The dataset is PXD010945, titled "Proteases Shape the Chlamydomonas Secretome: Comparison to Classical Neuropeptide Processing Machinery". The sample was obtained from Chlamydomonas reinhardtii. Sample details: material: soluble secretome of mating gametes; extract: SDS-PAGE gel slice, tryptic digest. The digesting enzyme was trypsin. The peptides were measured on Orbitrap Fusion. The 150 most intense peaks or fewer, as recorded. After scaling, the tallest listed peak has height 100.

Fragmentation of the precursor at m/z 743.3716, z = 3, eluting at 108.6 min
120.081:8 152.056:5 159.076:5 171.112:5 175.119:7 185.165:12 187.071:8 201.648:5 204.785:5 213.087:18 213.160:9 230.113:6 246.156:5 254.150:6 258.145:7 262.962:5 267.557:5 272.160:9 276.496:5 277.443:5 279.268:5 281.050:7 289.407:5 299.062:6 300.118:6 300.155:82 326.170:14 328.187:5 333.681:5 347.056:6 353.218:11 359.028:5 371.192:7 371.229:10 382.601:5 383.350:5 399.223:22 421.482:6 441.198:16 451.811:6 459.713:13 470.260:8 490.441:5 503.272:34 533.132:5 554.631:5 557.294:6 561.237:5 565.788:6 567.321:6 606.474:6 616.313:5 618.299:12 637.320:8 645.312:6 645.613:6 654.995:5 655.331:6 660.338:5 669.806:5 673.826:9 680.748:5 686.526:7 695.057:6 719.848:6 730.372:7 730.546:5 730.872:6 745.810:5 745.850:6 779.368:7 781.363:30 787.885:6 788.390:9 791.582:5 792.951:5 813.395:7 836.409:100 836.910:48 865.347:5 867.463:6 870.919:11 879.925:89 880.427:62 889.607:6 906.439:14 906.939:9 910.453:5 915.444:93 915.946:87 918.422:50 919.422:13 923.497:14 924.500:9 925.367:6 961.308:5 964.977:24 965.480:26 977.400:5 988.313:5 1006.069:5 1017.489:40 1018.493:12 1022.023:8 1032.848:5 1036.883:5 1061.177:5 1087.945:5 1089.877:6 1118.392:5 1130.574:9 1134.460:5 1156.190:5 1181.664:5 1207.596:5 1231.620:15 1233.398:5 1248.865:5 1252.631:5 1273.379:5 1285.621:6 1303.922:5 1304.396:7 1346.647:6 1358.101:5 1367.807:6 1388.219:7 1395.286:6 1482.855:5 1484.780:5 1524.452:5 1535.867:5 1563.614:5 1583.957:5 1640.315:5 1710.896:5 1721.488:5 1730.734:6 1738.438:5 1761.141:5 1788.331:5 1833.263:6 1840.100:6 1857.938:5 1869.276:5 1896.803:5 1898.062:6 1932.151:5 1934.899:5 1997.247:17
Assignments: {"175.12": "y1", "246.16": "y2", "503.27": "y4", "618.30": "y5", "781.36": "y6", "918.42": "y7", "459.71": "y7++", "1017.49": "y8", "1130.57": "y9", "565.79": "y9++", "1231.62": "y10", "616.31": "y10++", "1346.65": "y11", "673.83": "y11++", "730.37": "y12++", "787.89": "y13++", "836.41": "y14++", "879.93": "y15++", "915.44": "y16++", "964.98": "y17++", "187.07": "b2", "300.16": "b3", "399.22": "b4", "470.26": "b5", "557.29": "b6", "779.37": "y13-NH3++", "870.92": "y15-H2O++", "906.44": "y16-H2O++", "159.08": "a2", "272.16": "a3", "371.23": "a4", "171.11": "int VA", "185.17": "int LV-CO", "213.09": "int PD", "213.16": "int LV", "258.15": "int VAS", "300.12": "int SPD", "326.17": "int PDL", "328.19": "int DLV", "441.20": "int PDLD", "655.33": "int PDLDTI", "730.87": "y12++ 13C", "788.39": "y13++ 13C", "836.91": "y14++ 13C", "880.43": "y15++ 13C", "906.94": "y16-H2O++ 13C", "915.95": "y16++ 13C", "919.42": "y7 13C", "965.48": "y17++ 13C", "1018.49": "y8 13C"}
Top candidate: ADLVASPDLDTIVHYDAWAR [0.99]
Modified residues: none
Mass error: +0.9 ppm
Explained intensity: 66%
Backbone bonds with an ion: 17 of 19
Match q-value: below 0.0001
Protein match: 1-deoxy-D-xylulose-5-phosphate reductoisomerase (CHLRE_12g546050v5, A0A2K3D6J2)
Protein positions: 416-435
Neutral mass: 2227.093 Da
Order not fixed by the main ion series: A1-D2, A17-W18